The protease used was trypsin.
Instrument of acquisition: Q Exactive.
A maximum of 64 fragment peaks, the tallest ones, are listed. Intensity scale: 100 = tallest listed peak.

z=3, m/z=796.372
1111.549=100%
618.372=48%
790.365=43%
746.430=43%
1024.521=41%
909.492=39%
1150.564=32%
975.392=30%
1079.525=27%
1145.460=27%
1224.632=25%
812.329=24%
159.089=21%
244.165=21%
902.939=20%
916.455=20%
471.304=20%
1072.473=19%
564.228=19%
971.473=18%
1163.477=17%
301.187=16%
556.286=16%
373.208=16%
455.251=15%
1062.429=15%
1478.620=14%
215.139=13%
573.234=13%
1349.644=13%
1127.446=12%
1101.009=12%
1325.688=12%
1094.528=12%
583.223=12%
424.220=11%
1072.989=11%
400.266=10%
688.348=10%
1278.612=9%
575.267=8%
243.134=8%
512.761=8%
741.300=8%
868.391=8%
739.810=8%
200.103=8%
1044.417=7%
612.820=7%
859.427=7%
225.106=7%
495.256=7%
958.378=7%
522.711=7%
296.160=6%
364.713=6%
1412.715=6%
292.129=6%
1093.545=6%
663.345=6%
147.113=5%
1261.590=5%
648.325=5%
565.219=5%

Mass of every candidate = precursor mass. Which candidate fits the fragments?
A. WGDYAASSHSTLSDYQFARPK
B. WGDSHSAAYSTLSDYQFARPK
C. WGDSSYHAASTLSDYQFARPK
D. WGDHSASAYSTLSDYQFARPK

Option B.

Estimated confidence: secure
Fragment assignments: y1 147.113 | Imm-W 159.089 | internal-TL 215.139 | y2 244.165 | internal-YQ 292.129 | y3 400.266 | y7++ 455.251 | y4 471.304 | y8++ 512.761 | b10-H2O++ 522.711 | y9++ 556.286 | b5-H2O 565.219 | b11-H2O++ 573.234 | b5 583.223 | y10++ 612.820 | y5 618.372 | y11++ 663.345 | b14++ 739.810 | b7 741.300 | y6 746.430 | precursor-H2O+++ 790.365 | b8 812.329 | y15++ 859.427 | y16++ 902.939 | y7 909.492 | y17++ 971.473 | b9 975.392 | y8 1024.521 | b10-H2O 1044.417 | b10 1062.429 | b19++ 1072.473 | y9-H2O 1093.545 | y9-NH3 1094.528 | y20++ 1101.009 | y9 1111.549 | b11-H2O 1145.460 | b11 1163.477 | y10 1224.632 | y11 1325.688 | y12 1412.715 | b14 1478.620